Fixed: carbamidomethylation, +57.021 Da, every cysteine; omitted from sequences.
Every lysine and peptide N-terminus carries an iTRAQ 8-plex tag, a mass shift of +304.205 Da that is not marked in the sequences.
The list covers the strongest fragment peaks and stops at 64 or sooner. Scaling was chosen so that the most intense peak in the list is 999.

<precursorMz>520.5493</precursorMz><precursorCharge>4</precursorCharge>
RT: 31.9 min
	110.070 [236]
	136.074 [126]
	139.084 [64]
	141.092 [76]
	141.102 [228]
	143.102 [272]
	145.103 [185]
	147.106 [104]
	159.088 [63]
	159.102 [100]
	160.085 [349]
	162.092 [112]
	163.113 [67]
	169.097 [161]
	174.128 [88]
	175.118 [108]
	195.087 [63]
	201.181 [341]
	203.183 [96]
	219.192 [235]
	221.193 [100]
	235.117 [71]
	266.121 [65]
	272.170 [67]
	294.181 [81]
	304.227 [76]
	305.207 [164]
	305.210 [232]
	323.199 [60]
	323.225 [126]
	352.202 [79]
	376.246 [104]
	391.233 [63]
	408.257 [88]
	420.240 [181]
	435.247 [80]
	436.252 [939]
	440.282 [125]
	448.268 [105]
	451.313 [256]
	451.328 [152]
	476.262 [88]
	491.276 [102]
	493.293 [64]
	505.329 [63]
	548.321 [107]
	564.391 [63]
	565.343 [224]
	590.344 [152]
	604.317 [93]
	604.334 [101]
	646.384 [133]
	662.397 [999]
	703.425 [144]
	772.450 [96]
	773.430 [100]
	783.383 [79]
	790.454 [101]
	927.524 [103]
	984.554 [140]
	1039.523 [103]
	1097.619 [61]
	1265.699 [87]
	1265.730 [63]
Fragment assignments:
175.118  y(1)+ +R
272.170  y(2)+ +P
565.343  y(5)+ +PPV
662.397  y(6)+ +P
790.454  y(7)+ +Q
927.524  y(8)+ +H
1097.619  y(10)+ +LG
1265.699  y(12)+ +PA
436.252  b(1)+ +M
646.384  b(3)+ +PL
548.321  y(5)-NH3+
773.430  y(7)-NH3+
408.257  a(1)+
294.181  int. PPV
391.233  int. PPPV
476.262  int. PALGH
604.317  int. PALGHQ
110.070  H immonium
305.210  cleaved tag
Top candidate: MPLPAPALGHQPPPVPR
Match confidence: 99%
Alternative assignments: none found
Elemental formula: C89[13C]7H155N26[15N]O22S; Intensity explained: 41%; Bonds covered: 10 of 16; From protein: YLP motif-containing protein 1 (Ylpm1, Q9R0I7); Position in protein: 1033-1049; Precursor neutral mass: 2078.168 Da; Order taken from the database: P2-L3, P4-A5, P6-A7, L8-G9, P13-V15

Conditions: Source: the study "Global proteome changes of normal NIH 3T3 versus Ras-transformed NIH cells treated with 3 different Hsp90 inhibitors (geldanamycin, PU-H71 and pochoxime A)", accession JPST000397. The biological source of the sample is Mus musculus. Conditions of this sample: material: cultured fibroblast cells; time: 24 h treatment; medium: DMEM with 10% fetal bovine serum; mixed in run: normal NIH-3T3 and Ras-transformed NIH-3T3 cells treated with vehicle (DMSO), geldanamycin, PU-H71 or pochoxime A. Cleavage enzyme: trypsin. The mass spectrometer used for acquisition was TripleTOF 5600.